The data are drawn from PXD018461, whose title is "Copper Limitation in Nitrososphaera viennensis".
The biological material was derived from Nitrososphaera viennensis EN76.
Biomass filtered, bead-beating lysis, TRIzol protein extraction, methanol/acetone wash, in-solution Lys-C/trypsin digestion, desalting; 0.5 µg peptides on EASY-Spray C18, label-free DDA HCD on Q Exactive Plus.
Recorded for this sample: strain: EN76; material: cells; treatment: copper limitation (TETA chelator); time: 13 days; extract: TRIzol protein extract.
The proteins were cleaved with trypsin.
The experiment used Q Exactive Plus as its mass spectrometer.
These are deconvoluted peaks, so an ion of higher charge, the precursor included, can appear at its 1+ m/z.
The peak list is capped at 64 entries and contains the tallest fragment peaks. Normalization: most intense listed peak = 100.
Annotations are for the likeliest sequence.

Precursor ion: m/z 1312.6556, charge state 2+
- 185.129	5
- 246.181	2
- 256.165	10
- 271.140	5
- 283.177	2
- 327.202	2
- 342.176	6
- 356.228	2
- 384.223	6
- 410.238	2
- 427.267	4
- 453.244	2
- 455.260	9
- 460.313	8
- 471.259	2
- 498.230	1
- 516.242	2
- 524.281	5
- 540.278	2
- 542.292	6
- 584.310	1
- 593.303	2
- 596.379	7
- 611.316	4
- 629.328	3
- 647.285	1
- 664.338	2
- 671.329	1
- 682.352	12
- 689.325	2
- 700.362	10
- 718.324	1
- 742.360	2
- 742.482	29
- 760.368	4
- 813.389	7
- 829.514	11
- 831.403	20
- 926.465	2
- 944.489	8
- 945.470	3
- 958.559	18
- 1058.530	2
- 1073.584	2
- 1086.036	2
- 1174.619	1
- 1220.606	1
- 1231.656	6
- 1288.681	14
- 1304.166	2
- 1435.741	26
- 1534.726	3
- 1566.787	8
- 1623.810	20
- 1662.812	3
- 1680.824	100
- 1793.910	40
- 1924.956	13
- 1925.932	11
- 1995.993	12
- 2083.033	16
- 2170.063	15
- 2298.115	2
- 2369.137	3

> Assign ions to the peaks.
- 246.181: y2 +VK
- 460.313: y4 +TL
- 742.482: y7 +PGK
- 829.514: y8 +S
- 958.559: y9 +E
- 1073.584: y10 +D
- 1174.619: y11 +T
- 1231.656: y12 +G
- 1288.681: y13 +G
- 1435.741: y14 +F
- 1566.787: y15 +M
- 1623.810: y16 +G
- 1680.824: y17 +G
- 1793.910: y18 +I
- 1924.956: y19 +M
- 1995.993: y20 +A
- 2083.033: y21 +S
- 2170.063: y22 +S
- 2298.115: y24 +GA
- 2369.137: y25 +A
- 1220.606: y26++ +A
- 185.129: b2 +AL
- 256.165: b3 +A
- 327.202: b4 +A
- 384.223: b5 +G
- 455.260: b6 +A
- 542.292: b7 +S
- 629.328: b8 +S
- 700.362: b9 +A
- 831.403: b10 +M
- 944.489: b11 +I
- 1058.530: b13 +GG
- 1662.812: y17-H2O
- 524.281: b7-H2O
- 611.316: b8-H2O
- 682.352: b9-H2O
- 813.389: b10-H2O
- 926.465: b11-H2O
- 356.228: a5
- 427.267: a6
- 271.140: int. AAGA
- 283.177: int. PGK
- 596.379: int. PGKTLV

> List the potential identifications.
1. ALAAGASSAMIGGMFGGTDESPGKTLVK 99%

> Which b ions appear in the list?
b2, b3, b4, b5, b6, b7, b8, b9, b10, b11 and b13.

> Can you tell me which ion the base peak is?
For m/z 1680.824, the assignment is y17: the last 17 residues (GGMFGGTDESPGKTLVK), charge 1+.

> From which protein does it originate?
Inosine-5'-monophosphate dehydrogenase (guaB, A0A060HU17), residues 346 to 373.